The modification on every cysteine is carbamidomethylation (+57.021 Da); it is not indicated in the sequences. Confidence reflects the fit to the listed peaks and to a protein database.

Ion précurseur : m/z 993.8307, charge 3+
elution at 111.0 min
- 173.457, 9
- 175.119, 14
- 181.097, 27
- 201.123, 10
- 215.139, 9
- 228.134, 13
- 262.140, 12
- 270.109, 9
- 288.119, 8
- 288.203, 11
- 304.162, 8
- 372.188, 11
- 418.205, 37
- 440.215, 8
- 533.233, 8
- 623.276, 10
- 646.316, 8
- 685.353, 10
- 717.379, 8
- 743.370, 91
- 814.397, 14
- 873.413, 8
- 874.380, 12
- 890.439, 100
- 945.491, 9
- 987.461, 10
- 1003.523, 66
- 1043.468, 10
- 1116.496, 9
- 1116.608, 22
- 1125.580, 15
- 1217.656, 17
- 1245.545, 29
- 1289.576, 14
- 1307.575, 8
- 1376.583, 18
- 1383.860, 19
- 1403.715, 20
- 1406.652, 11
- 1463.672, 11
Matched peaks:
| m/z | ion |
|---|---|
| 175.119 | y(1) +R |
| 304.162 | y(2) +E |
| 418.205 | y(3) +N |
| 533.233 | y(4) +D |
| 646.316 | y(5) +L |
| 743.370 | y(6) +P |
| 372.188 | y(6)(2+) |
| 890.439 | y(7) +F |
| 1003.523 | y(8) +I |
| 1116.608 | y(9) +L |
| 1217.656 | y(10) +T |
| 1403.715 | y(12) +GE |
| 685.353 | b(6) |
| 814.397 | b(7) +E |
| 1043.468 | b(9) +NN[+0.9840] |
| 1307.575 | b(11) +YT |
| 1406.652 | b(12) +V |
| 1463.672 | b(13) +G |
| 873.413 | y(7)-NH3 |
| 1289.576 | b(11)-H2O |
| 201.123 | TV internal |
| 215.139 | TL internal |
| 228.134 | GLG internal |
| 270.109 | GET-H2O internal |
| 288.119 | GET internal |
| 440.215 | PLDN internal |
Proposed sequence: KVEDNVENN[+0.9840]YTVGLGETLIFPLDNER, tentative, 60%; or KVEDNVEN[+0.9840]NYTVGLGETLIFPLDNER, speculative, 35%
Protein: Lipoprotein (HMPREF0397_1166, D5RD81)
Position in protein: 84-109
Species: Fusobacterium nucleatum
Neutral mass: 2978.470 Da

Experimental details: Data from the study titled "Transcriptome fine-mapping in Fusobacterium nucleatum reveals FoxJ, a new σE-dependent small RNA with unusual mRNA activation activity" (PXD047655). Sample from Fusobacterium nucleatum subsp. nucleatum ATCC 23726. The sample: strain: ATCC 23726; material: cells; genome: NZ_CP028109.1. Digestion was done with trypsin. MS instrument: Orbitrap Fusion | fragmentation: HCD.